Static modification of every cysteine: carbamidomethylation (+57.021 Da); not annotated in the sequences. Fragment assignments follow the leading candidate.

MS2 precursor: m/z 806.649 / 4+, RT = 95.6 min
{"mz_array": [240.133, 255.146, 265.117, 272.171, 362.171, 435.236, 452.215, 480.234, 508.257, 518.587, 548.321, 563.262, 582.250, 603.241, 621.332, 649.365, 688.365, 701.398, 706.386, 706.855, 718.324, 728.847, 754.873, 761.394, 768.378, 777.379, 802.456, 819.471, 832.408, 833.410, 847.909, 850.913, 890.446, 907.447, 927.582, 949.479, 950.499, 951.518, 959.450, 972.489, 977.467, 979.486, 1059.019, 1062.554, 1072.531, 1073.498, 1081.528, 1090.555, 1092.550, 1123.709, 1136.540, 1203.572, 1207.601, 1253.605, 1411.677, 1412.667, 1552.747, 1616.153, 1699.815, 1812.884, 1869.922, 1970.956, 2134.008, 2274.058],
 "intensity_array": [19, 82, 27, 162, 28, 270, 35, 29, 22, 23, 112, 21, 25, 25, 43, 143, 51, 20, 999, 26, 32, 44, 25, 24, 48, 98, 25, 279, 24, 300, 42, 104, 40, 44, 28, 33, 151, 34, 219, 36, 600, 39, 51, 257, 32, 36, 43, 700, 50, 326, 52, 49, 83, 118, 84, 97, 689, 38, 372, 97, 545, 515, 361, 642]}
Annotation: 272.17 -> y2 +PR, 435.24 -> y3 +Y, 548.32 -> y4 +L, 649.37 -> y5 +T, 706.39 -> y6 +G, 819.47 -> y7 +L, 950.50 -> y8 +M, 1207.60 -> y11 +GAE, 1552.75 -> y14 +PPE(na), 1699.82 -> y15 +F, 1812.88 -> y16 +L, 1869.92 -> y17 +G, 1970.96 -> y18 +T, 2134.01 -> y19 +Y, 508.26 -> b4, 621.33 -> b5 +L, 833.41 -> b7 +PD, 890.45 -> b8 +G, 977.47 -> b9 +S, 1090.56 -> b10 +I, 1253.61 -> b11 +Y, 1411.68 -> b13 +TG, 2274.06 -> b21, 255.15 -> y2-NH3, 688.37 -> y6-H2O, 802.46 -> y7-NH3, 1059.02 -> y19-NH3++, 959.45 -> b9-H2O, 480.23 -> b9-H2O++, 1072.53 -> b10-H2O, 1062.55 -> a10, 265.12 -> internal YT, 603.24 -> internal PPE(na)GAE
Candidate peptides: {"TSYRLPDGSIYTGLFPPEGAEMLGTLYPR with a sodium ion in place of a proton (+21.982 Da); the site is not settled": "90%"}
Protein: Glucose-methanol-choline oxidoreductase N-terminal domain-containing protein (SMACR_05626, A0A8S8ZNN4) | Position in protein: 101-129 | Taxon: Sordaria macrospora | Precursor neutral mass: 3222.567 Da

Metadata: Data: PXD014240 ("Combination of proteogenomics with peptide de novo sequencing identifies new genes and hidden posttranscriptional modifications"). The sample was prepared from Sordaria macrospora. Sample conditions: strain: R19027 (wild type); genotype: wild type; genome: PRJNA391581; material: mycelium; time: 7 days; medium: BMM liquid medium; method: trypsin digestion, pH 8. The digesting enzyme was trypsin.